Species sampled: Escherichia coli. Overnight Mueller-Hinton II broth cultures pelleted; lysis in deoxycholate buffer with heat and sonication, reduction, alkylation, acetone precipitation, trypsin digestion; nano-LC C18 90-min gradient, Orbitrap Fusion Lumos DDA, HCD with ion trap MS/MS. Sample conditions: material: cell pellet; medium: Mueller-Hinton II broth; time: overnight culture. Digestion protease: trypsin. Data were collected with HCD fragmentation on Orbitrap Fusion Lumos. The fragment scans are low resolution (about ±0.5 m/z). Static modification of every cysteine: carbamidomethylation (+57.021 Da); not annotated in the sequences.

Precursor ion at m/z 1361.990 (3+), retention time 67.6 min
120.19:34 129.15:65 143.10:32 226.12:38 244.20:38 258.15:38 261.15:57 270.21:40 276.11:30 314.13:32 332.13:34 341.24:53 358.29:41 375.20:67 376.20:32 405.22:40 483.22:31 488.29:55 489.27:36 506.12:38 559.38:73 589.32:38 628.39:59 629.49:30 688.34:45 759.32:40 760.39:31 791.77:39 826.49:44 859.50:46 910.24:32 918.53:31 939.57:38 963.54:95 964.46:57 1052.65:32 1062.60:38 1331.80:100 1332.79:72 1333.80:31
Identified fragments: 261.15 [y2] | 375.20 [y3] | 488.29 [y4] | 559.38 [y5] | 688.34 [y6] | 759.32 [y7] | 963.54 [y9] | 1062.60 [y10] | 1331.80 [y13] | 143.10 [b2] | 258.15 [b3] | 628.39 [b6] | 918.53 [b24^3] | 129.15 [y1-18] | 483.22 [b5-17] | 120.19 [F immonium] | 629.49 [b6 iso1] | 964.46 [y9 iso1] | 1332.79 [y13 iso1]
Rank 1: AADNKKPVNSWTCEDFLAVDESFQPTAVGFAEALNNK (probable)
Chemical formula: C180H271N47O60S; Matched intensity: 56%; Backbone bonds with an ion: 12 of 36; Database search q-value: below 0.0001; Protein match: Acid stress chaperone HdeA (hdeA, P0AET0); Protein positions: 27-63; Species: Escherichia coli; Observed mass: 4082.948 Da; Residues the ladder does not order: N4-K6, P7-Q24, P25-A27, G29-F30, N36-K37